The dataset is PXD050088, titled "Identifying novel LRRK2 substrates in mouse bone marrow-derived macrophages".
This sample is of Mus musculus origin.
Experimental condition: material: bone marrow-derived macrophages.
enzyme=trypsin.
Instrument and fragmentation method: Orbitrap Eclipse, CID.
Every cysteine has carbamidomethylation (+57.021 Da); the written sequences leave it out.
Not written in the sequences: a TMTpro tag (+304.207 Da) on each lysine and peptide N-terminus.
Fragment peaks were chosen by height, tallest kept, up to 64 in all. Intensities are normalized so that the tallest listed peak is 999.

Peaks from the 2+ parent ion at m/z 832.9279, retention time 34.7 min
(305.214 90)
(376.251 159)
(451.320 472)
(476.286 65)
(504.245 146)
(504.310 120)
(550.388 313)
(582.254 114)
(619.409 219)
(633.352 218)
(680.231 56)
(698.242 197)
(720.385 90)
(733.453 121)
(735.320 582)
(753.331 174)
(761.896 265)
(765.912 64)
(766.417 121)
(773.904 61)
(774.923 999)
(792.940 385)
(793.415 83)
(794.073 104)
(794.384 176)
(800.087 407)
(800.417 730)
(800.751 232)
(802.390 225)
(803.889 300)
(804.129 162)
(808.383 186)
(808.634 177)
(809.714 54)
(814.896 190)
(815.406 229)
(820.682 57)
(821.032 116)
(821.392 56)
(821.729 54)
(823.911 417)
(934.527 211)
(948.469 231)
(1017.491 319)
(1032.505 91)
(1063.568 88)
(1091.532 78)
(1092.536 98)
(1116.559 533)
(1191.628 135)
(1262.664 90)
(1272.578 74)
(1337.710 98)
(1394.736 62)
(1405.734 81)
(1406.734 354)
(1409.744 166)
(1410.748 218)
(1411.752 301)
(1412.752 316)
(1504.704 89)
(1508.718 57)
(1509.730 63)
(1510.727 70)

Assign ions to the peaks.
451.32 y1 +K
550.39 y2 +V
1032.51 y6
376.25 b1 +A
504.31 b2 +Q
633.35 b3 +E
720.39 b4 +S
948.47 b6 +NN
619.41 y3-H3PO4
733.45 y4-H3PO4
934.53 y6-H3PO4
1063.57 y7-H3PO4
1191.63 y8-H3PO4
1272.58 y8-NH3
1017.49 b7-H3PO4
1116.56 b8-H3PO4
305.21 cleaved tag

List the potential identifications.
AQESNNS[Phospho]VK (prob. 99%)